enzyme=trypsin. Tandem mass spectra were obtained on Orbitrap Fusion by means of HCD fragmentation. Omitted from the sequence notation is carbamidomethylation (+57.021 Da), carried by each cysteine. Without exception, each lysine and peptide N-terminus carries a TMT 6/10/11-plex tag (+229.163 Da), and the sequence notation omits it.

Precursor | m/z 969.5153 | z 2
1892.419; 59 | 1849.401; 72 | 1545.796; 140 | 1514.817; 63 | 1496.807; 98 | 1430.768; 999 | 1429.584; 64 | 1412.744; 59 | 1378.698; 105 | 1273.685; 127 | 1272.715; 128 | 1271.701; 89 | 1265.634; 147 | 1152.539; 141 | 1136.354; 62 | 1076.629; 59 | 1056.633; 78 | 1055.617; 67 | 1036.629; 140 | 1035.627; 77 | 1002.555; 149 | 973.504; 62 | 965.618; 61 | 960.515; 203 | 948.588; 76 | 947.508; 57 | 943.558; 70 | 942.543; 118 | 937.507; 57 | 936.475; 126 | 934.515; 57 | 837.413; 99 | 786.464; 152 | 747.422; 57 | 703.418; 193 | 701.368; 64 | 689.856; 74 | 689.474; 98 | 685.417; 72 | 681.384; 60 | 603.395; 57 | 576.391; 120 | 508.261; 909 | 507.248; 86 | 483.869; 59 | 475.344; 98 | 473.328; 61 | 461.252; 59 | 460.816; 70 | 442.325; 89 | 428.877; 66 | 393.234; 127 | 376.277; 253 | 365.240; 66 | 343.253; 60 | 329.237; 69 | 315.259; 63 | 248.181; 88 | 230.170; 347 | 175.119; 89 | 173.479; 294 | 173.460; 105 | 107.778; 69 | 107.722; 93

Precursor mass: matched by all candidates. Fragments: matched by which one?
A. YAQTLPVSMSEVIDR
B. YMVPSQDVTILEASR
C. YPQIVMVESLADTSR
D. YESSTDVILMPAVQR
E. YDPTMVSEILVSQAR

The answer is E. Matched fragment ions of the b and y series: 3 for A, 3 for B, 3 for C, 4 for D and 12 for E.

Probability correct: 0.99
Fragment ions:
| m/z | ion |
|---|---|
| 175.119 | y1 |
| 461.252 | y4 |
| 1002.555 | y9 |
| 1430.768 | y13 |
| 1545.796 | y14 |
| 393.234 | b1 |
| 508.261 | b2 |
| 837.413 | b5 |
| 936.475 | b6 |
| 1152.539 | b8 |
| 1265.634 | b9 |
| 1378.698 | b10 |
| 1412.744 | y13-H2O |
| 365.240 | a1 |
| 960.515 | parent-H2O++ |
| 230.170 | tag ion |